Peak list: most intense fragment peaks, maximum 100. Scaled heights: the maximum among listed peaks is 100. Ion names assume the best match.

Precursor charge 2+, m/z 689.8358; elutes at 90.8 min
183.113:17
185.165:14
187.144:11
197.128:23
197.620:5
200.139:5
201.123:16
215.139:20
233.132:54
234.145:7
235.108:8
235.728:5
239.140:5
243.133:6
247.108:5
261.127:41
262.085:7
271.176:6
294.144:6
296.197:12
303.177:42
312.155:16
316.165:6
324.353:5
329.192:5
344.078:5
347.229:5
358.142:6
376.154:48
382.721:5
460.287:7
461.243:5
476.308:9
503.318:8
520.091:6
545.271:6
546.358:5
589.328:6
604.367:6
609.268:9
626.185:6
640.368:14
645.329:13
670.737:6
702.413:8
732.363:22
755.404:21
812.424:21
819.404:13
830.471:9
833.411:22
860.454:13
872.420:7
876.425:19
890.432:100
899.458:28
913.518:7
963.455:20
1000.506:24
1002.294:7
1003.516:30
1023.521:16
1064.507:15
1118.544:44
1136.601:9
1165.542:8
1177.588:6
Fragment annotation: 303.177 [y(3)+], 645.329 [y(7)+], 732.363 [y(8)+], 833.411 [y(9)+], 890.432 [y(10)+], 1003.516 [y(11)+], 1118.544 [y(12)+], 261.127 [b(2)+], 376.154 [b(3)+], 872.420 [y(10)-H2O+], 197.128 [b(2)-CH4SO+], 312.155 [b(3)-CH4SO+], 358.142 [b(3)-H2O+], 233.132 [a(2)+]
ID: M(+15.99)LDIGTSGGLDGAR
Est. probability: 99%
PTMs: oxidation on M1; Molecular formula: C55H95N17O22S; Theoretical neutral mass: 1377.6558 Da; Intensity explained: 47%; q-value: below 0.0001; Protein: 6-phosphogluconate dehydrogenase, decarboxylating, putative (CT1874, Q8KBB5); Residues: 105-118; Organism: Chlorobaculum tepidum; Residues whose order the peaks leave open: M1-L2, G8-D11, G12-R14
Probably mixed in: VTLTSGPLSEAM(+15.99)R, 2+, precursor 689.36. Ions: 201.123 [b(2)+], 609.268 [y(5)+], 819.404 [y(7)+], 876.425 [y(8)+], 963.455 [y(9)+], 1064.507 [y(10)+], 1177.588 [y(11)+]

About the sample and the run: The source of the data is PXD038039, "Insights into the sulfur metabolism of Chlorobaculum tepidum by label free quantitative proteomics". Sample origin: Chlorobaculum tepidum TLS. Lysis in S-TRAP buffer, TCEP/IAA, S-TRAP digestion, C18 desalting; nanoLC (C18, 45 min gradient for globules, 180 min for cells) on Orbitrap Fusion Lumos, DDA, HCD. Experimental condition: material: whole cell lysate; time: 40 hours post incubation. Proteolytic enzyme: trypsin. Peptides were fragmented with HCD.